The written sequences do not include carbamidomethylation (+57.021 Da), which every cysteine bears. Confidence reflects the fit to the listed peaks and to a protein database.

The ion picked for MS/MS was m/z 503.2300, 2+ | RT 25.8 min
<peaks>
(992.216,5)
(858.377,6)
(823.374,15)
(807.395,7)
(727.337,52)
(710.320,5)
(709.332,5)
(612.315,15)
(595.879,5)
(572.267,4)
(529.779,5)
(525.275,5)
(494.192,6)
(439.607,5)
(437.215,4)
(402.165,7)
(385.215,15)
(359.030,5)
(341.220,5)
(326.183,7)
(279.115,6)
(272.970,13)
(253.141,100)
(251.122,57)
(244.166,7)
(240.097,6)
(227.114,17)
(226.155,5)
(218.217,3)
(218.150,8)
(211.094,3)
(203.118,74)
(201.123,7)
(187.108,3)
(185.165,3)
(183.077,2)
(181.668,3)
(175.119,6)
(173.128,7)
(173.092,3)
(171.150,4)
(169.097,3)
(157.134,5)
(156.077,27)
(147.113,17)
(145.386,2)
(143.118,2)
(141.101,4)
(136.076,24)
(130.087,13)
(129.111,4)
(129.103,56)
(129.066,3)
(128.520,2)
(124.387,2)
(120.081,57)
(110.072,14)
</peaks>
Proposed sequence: FMDSAQVAH (very likely)
PTMs: none | Calculated monoisotopic mass: 1004.4386 Da | Explained intensity: 38% | Source protein: Band 4.1-like protein 5 (EPB41L5, Q9HCM4)
Annotation:
m/z 251.122: a2
m/z 120.081: imm F
m/z 727.337: y7
m/z 156.077: y1
m/z 227.114: y2
m/z 612.315: y6
m/z 110.072: imm H
m/z 326.183: y3
m/z 402.165: int DSAQ
m/z 279.115: b2
m/z 858.377: y8
m/z 709.332: y7-18
m/z 710.320: y7-17
m/z 525.275: y5
m/z 437.215: y4-17

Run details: Sample organism: Homo sapiens. The spectra were recorded with HCD fragmentation.